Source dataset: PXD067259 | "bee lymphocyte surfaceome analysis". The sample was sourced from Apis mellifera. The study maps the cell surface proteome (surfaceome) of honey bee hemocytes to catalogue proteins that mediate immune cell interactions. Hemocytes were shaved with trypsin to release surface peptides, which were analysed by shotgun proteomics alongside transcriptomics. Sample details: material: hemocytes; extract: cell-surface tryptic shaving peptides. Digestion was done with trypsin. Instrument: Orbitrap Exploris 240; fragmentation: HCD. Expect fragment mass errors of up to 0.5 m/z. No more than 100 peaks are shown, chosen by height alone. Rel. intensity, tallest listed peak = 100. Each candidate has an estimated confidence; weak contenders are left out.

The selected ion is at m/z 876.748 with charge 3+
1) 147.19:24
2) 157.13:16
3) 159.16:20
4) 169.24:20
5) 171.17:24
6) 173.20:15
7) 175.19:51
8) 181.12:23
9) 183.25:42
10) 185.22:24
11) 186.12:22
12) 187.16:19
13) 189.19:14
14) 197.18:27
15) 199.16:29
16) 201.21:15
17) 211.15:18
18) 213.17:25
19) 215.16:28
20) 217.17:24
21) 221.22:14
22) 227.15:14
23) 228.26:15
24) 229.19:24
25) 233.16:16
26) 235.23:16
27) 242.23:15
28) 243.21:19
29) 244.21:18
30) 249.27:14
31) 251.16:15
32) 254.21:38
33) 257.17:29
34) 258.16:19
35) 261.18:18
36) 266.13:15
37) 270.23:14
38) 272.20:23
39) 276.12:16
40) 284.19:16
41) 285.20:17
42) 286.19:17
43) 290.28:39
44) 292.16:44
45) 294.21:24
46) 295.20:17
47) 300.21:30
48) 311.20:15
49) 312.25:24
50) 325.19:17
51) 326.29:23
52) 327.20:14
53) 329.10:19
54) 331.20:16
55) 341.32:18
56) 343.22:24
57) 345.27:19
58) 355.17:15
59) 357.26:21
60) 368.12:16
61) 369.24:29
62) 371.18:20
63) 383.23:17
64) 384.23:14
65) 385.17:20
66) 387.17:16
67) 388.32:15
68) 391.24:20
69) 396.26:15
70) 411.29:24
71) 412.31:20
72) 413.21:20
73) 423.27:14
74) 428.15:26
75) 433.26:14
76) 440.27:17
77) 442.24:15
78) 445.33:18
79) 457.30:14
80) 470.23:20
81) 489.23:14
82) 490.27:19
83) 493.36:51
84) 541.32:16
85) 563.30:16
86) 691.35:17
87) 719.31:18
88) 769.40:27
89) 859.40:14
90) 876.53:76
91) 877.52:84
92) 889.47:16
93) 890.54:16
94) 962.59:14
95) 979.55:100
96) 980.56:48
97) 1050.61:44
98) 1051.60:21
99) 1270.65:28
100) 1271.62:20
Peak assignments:
ion	m/z
y1	175.19
y2-H2O	272.20
y2	290.28
b2	292.16
y6	769.40
b8	889.47
y8	979.55
y8+i	980.56
y9	1050.61
y9+i	1051.60
y11	1270.65
y11+i	1271.62
Candidate sequences: {"YQQEAVVAVAGGGGAGYAPINSYDDR": 0.75, "another sequence or form": 0.25}